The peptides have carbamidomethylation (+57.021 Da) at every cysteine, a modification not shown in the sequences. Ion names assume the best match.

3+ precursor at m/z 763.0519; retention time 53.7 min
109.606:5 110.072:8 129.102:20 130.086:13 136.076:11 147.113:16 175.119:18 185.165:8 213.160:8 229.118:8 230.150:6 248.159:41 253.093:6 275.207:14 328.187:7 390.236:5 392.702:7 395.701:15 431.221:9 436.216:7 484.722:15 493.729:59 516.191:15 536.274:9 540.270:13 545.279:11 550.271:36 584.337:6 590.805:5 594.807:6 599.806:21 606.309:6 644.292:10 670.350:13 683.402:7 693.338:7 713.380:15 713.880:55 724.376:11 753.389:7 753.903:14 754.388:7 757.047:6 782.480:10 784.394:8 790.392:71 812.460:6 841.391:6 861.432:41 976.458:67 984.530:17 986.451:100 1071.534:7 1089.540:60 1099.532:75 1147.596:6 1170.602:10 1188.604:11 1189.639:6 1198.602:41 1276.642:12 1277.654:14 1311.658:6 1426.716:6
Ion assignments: 129.10 is y1-H2O | 130.09 is y1-NH3 | 147.11 is y1 | 185.17 is internal LV-CO | 213.16 is internal LV | 229.12 is internal DL | 275.21 is y2 | 328.19 is internal DLV | 390.24 is y3 | 392.70 is b7++ | 395.70 is y7++ | 431.22 is y8++ | 436.22 is b8++ | 484.72 is b9-H2O++ | 493.73 is b9++ | 516.19 is internal PSSED | 536.27 is y10-H2O++ | 545.28 is y10++ | 550.27 is b10++ | 590.81 is b11-H2O++ | 594.81 is y11++ | 599.81 is b11++ | 606.31 is y5 | 644.29 is internal PSSEDK | 670.35 is b6 | 693.34 is y6 | 757.05 is p-H2O+++ | 784.39 is b7 | 790.39 is y7 | 861.43 is y8 | 976.46 is y9 | 986.45 is b9 | 1071.53 is y10-H2O | 1089.54 is y10 | 1099.53 is b10 | 1170.60 is y11-H2O | 1188.60 is y11 | 1198.60 is b11 | 1426.72 is b13
ID: RPSSIENSDLVLDAPSSEDKK
Reliability: confident
Not ruled out: none found
Calculated mass: 2286.1339 Da; Precursor error: -0.0 ppm; Organism: Marchantia polymorpha

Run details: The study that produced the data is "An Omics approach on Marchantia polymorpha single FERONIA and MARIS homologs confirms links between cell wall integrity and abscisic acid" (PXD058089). Source organism: Marchantia polymorpha. Conditions of this sample: run type: fraction series; material: thallus with rhizoids; pooled conditions: Tak-1, Tak-2, Mpfer-1, Mpmri-1; extract: strong cation exchange fractionation; fraction: SCX fraction 8. The protease here was trypsin. The peptide ions were fragmented by HCD; the mass spectrometer was Q Exactive Plus.